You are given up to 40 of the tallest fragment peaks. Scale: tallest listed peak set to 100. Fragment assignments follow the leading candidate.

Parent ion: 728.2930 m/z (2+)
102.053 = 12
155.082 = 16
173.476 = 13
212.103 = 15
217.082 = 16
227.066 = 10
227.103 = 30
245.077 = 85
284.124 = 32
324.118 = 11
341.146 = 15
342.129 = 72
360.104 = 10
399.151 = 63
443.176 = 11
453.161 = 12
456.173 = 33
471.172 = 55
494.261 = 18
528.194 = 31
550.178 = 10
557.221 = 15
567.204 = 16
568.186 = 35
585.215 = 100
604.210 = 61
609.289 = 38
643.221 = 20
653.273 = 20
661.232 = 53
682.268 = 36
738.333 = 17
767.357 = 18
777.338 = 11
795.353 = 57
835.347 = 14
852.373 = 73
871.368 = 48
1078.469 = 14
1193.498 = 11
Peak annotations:
  604.210 y5
  661.232 y6
  871.368 y8
  212.103 b2
  341.146 b3
  456.173 b4
  585.215 b5
  682.268 b6
  795.353 b7
  852.373 b8
  1078.469 b10
  1193.498 b11
  245.077 y2-H2O
  360.104 y3-H2O
  643.221 y6-H2O
  324.118 b3-NH3
  567.204 b5-H2O
  568.186 b5-NH3
  777.338 b7-H2O
  835.347 b8-NH3
  557.221 a5
  767.357 a7
  155.082 GP internal
  227.103 PE internal
  284.124 GPE internal
  342.129 PED internal
  399.151 GPED internal
  471.172 PEDE internal
  494.261 PLGPE internal
  609.289 PLGPED internal
Candidates:
1. NPEDEPLGPEDED [firm]
Intensity explained: 87%; Bonds covered: 9 of 12; Protein match: B-lymphocyte antigen CD19 (CD19, P15391); Position in protein: 441-453; Species: Homo sapiens; Observed mass: 1454.571 Da; Residues whose order the peaks leave open: N1-P2, P9-E10, E12-D13

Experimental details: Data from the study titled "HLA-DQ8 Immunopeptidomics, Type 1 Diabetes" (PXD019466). Sample from Homo sapiens. Sample details: material: B lymphoblastoid cells (EBV-transformed), HLA-DQ8 immunopurified peptides; extract: anti-HLA-DQ immunoaffinity, acid elution. Undigested sample; no protease applied. The instrument was Orbitrap Fusion.